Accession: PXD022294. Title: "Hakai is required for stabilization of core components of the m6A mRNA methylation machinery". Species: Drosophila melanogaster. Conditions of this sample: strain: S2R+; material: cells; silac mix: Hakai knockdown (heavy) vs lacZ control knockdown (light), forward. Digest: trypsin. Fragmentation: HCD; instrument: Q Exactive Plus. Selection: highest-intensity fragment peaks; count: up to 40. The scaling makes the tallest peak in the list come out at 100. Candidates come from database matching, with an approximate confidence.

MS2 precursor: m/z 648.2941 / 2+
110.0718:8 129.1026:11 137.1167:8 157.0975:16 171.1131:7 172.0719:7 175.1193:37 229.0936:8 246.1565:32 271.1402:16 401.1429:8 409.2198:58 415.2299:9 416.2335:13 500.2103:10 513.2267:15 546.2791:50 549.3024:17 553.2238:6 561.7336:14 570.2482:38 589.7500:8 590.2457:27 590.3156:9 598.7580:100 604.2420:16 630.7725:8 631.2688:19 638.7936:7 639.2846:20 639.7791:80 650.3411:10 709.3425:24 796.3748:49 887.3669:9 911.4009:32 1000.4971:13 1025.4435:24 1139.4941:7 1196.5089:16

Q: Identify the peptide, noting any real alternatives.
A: VGNNDSYHYAR
Posterior probability: 99%

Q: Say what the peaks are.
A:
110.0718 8 H immonium
129.1026 11 a2
137.1167 8 ?
157.0975 16 b2
171.1131 7 ?
172.0719 7 int GN
175.1193 37 y1
229.0936 8 int NN
246.1565 32 y2
271.1402 16 b3
401.1429 8 int GNND
409.2198 58 y3
415.2299 9 ?
416.2335 13 ?
500.2103 10 b5
513.2267 15 y8++
546.2791 50 y4
549.3024 17 ?
553.2238 6 ?
561.7336 14 y9-NH3++
570.2482 38 y9++
589.7500 8 y10-H2O++
590.2457 27 y10-NH3++
590.3156 9 ?
598.7580 100 y10++
604.2420 16 ?
630.7725 8 ?
631.2688 19 ?
638.7936 7 ?
639.2846 20 p-H2O++
639.7791 80 p-NH3++
650.3411 10 ?
709.3425 24 y5
796.3748 49 y6
887.3669 9 b8
911.4009 32 y7
1000.4971 13 ?
1025.4435 24 y8
1139.4941 7 y9
1196.5089 16 y10